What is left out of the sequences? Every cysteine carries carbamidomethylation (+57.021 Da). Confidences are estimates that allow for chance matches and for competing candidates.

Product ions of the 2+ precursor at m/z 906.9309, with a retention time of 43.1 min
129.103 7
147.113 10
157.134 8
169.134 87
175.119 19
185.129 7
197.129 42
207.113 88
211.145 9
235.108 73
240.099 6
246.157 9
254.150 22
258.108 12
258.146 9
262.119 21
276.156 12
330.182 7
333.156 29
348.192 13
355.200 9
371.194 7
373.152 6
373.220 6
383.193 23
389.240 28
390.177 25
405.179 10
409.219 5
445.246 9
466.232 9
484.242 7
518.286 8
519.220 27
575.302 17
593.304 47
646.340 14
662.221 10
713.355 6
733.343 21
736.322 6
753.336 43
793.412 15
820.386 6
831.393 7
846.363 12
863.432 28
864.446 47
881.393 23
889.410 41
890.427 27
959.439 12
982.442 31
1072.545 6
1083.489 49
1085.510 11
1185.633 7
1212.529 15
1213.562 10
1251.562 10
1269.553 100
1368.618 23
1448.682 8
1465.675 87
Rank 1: SFLPVGETTQCPSYAR (prob. 99%)
Monoisotopic mass: 1811.8512 Da | Error: -2.2 ppm | Share of listed intensity explained: 60% | Protein's organism: Homo sapiens | Measured neutral mass: 1811.847 Da
What each peak is: 169.134 internal PV-CO; 175.119 y1; 197.129 internal PV; 207.113 a2; 211.145 internal LP; 235.108 b2; 246.157 y2; 254.150 internal PVG; 330.182 b3-H2O; 348.192 b3; 383.193 internal PVGE; 409.219 y3; 445.246 b4; 484.242 internal PVGET; 593.304 y5; 733.343 y13(2+); 753.336 y6; 881.393 y7; 982.442 y8; 1083.489 y9; 1212.529 y10; 1269.553 y11; 1368.618 y12; 1465.675 y13

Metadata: Sample: Homo sapiens. Sample conditions: clinical group: histologically normal; time: adult; material: monocytes; extract: basic reversed-phase peptide fractionation; method: basic reversed-phase fractionation, LTQ Orbitrap Elite; fraction: 27. Ion dissociation was performed by HCD.